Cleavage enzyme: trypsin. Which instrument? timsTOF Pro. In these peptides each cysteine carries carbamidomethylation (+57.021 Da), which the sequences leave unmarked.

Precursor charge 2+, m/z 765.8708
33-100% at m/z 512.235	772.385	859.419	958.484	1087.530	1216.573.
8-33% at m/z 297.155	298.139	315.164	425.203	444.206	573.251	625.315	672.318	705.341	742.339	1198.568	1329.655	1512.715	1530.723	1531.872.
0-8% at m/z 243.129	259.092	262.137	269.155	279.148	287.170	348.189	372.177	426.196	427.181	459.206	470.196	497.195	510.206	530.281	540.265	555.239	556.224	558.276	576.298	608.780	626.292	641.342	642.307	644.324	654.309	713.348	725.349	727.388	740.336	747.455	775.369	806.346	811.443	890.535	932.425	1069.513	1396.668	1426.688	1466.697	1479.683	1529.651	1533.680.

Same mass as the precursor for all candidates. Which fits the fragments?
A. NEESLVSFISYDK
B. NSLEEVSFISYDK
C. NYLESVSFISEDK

B
Ion types: b and y; matched: 10 for A, 15 for B and 1 for C.

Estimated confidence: almost certain
Identified fragments: 859.419 -> y7, 1216.573 -> y10, 1087.530 -> y9, 958.484 -> y8, 512.235 -> y4, 772.385 -> y6, 315.164 -> b3, 625.315 -> y5, 573.251 -> b5, 1329.655 -> y11, 444.206 -> b4, 1198.568 -> y10-H2O, 672.318 -> b6, 298.139 -> b3-NH3, 425.203 -> y3, 297.155 -> b3-H2O, 1530.723 -> precursor, 427.181 -> b4-NH3, 644.324 -> a6, 372.177 -> int LEE, 654.309 -> b6-H2O, 1069.513 -> y9-H2O, 459.206 -> int SLEE, 262.137 -> y2, 259.092 -> int EE, 287.170 -> a3, 555.239 -> b5-H2O, 426.196 -> b4-H2O, 556.224 -> b5-NH3, 348.189 -> int SFI, 608.780 -> y10(2+)